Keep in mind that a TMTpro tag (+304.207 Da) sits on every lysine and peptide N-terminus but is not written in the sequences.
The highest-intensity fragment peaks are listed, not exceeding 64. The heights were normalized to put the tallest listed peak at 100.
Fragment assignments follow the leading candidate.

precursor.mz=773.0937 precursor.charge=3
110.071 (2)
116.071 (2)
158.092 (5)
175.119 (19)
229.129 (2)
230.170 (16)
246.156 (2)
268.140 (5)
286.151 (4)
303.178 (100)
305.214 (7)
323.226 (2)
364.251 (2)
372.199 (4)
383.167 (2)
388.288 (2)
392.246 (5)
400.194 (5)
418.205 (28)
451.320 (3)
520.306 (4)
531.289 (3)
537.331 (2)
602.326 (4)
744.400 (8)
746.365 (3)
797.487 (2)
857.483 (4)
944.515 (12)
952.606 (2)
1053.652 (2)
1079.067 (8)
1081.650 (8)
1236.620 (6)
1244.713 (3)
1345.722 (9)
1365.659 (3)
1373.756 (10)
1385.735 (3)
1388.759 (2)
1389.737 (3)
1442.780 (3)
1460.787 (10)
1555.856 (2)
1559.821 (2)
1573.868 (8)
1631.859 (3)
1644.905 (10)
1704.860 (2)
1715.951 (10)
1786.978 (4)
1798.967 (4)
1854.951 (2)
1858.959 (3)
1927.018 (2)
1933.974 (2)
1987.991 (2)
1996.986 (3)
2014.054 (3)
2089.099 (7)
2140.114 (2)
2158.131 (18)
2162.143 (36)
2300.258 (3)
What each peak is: 158.092 (y1-NH3) | 175.119 (y1) | 229.129 (y2-NH3) | 246.156 (y2) | 286.151 (y3-NH3) | 303.178 (y3) | 305.214 (intact tag) | 364.251 (a1) | 392.246 (b1) | 400.194 (y4-H2O) | 418.205 (y4) | 520.306 (b2) | 531.289 (y5) | 602.326 (y6) | 744.400 (y8) | 857.483 (y9) | 944.515 (y10) | 952.606 (b3) | 1053.652 (a4) | 1081.650 (b4) | 1236.620 (y12) | 1244.713 (b5) | 1365.659 (y13) | 1373.756 (b6) | 1442.780 (b7-H2O) | 1460.787 (b7) | 1555.856 (b8-H2O) | 1573.868 (b8) | 1644.905 (b9) | 1715.951 (b10) | 1786.978 (b11)
Suggested sequence: SQKEYESLAAALN[+0.9840]GAR
Match confidence: 99%
Close rivals: none close
Modified residues: deamidation on N13
Elemental formula: C88[13C]14H167N23[15N]4O33
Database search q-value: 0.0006
Protein: Laminin subunit alpha-3 (Lama3, Q61789)
Taxon: Mus musculus
Neutral mass: 2316.259 Da

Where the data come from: Organism of origin: Mus musculus. The sample: strain: C57BL/6J; genotype: wild type; mixed in run: ages 6, 15, 24 and 30 months. Peptides were produced with trypsin as the protease. MS instrument: Orbitrap Fusion Lumos.